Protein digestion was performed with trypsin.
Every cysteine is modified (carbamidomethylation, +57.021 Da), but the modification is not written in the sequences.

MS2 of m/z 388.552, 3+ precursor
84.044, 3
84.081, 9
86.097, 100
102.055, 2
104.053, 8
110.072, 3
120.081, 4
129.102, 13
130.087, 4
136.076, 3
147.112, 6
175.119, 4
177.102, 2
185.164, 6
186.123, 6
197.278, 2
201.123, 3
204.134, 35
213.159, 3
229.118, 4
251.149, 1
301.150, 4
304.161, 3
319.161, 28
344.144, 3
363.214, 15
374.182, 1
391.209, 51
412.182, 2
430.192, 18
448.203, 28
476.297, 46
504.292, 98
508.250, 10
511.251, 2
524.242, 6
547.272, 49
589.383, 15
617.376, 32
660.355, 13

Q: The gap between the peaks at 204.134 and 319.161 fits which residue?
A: The gap is 115.027, which matches aspartate (D), residue mass 115.027.

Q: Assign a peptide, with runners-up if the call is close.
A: RYAIIVEDGK, probability 99%

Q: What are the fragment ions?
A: 147.11 = y1; 204.13 = y2; 319.16 = y3; 448.20 = y4; 547.27 = y5; 660.36 = y6; 391.21 = b3; 504.29 = b4; 617.38 = b5; 129.10 = y1-H2O; 130.09 = y1-NH3; 186.12 = y2-H2O; 301.15 = y3-H2O; 430.19 = y4-H2O; 374.18 = b3-NH3; 363.21 = a3; 476.30 = a4; 589.38 = a5; 185.16 = internal IV-CO; 201.12 = internal VE-CO; 213.16 = internal IV; 229.12 = internal VE; 344.14 = internal VED; 84.04 = imm. E-H2O; 84.08 = imm. K-NH3; 86.10 = imm. L/I; 102.06 = imm. E; 136.08 = imm. Y

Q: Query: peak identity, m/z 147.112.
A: m/z 147.112 is due to y1, that is, the last residue (K), charge 1+.